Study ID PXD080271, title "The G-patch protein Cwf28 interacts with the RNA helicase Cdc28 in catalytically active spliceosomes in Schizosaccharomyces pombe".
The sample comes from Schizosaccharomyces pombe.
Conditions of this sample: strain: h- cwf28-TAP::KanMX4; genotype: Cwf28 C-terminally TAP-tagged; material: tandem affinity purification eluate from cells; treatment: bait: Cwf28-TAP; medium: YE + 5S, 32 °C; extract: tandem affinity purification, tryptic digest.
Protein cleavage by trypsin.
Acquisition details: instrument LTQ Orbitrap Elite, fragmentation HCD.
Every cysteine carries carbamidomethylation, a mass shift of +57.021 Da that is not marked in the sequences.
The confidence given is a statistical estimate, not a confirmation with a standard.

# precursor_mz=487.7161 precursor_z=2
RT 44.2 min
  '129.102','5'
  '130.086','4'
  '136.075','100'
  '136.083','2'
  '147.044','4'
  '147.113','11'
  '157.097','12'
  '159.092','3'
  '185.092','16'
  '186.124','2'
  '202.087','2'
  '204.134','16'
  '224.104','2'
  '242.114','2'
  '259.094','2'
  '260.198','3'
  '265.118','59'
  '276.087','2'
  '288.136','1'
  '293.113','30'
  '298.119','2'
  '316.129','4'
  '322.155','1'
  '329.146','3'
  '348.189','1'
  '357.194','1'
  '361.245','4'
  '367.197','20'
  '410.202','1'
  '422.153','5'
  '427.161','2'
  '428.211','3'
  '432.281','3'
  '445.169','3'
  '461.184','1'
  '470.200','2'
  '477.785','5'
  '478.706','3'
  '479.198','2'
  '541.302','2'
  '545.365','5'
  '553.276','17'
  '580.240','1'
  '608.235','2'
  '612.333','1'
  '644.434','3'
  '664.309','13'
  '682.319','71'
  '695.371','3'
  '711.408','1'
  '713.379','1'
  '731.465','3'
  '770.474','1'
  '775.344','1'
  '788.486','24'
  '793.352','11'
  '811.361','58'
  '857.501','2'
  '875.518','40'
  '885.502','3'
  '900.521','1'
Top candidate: YEEWYGK
Estimated confidence: almost certain, 99%
Alternatives: none close
Elemental formula: C47H59N9O14; Error: -0.5 ppm; Explained intensity: 73%; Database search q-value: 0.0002; From protein: Pre-mRNA-splicing factor brr2 (brr2, Q9UT24); Protein's organism: Schizosaccharomyces pombe; Observed mass: 973.418 Da; Order taken from the database: none
Ion assignments:
  '129.102','5' y1-18
  '130.086','4' y1-17
  '136.075','100' imm(Y)
  '136.083','2' unknown
  '147.044','4' unknown
  '147.113','11' y1
  '157.097','12' unknown
  '159.092','3' imm(W)
  '185.092','16' unknown
  '186.124','2' y2-18
  '202.087','2' unknown
  '204.134','16' y2
  '224.104','2' unknown
  '242.114','2' unknown
  '259.094','2' internal EE
  '260.198','3' unknown
  '265.118','59' a2
  '276.087','2' unknown
  '288.136','1' internal EW-28
  '293.113','30' b2
  '298.119','2' internal EW-18
  '316.129','4' internal EW
  '322.155','1' unknown
  '329.146','3' unknown
  '348.189','1' unknown
  '357.194','1' unknown
  '361.245','4' unknown
  '367.197','20' y3
  '410.202','1' unknown
  '422.153','5' b3
  '427.161','2' internal EEW-18
  '428.211','3' unknown
  '432.281','3' unknown
  '445.169','3' internal EEW
  '461.184','1' unknown
  '470.200','2' unknown
  '477.785','5' unknown
  '478.706','3' prec-18^2
  '479.198','2' prec-17^2
  '541.302','2' unknown
  '545.365','5' unknown
  '553.276','17' y4
  '580.240','1' a4
  '608.235','2' b4
  '612.333','1' unknown
  '644.434','3' unknown
  '664.309','13' y5-18
  '682.319','71' y5
  '695.371','3' unknown
  '711.408','1' unknown
  '713.379','1' unknown
  '731.465','3' unknown
  '770.474','1' unknown
  '775.344','1' unknown
  '788.486','24' unknown
  '793.352','11' y6-18
  '811.361','58' y6
  '857.501','2' unknown
  '875.518','40' unknown
  '885.502','3' unknown
  '900.521','1' unknown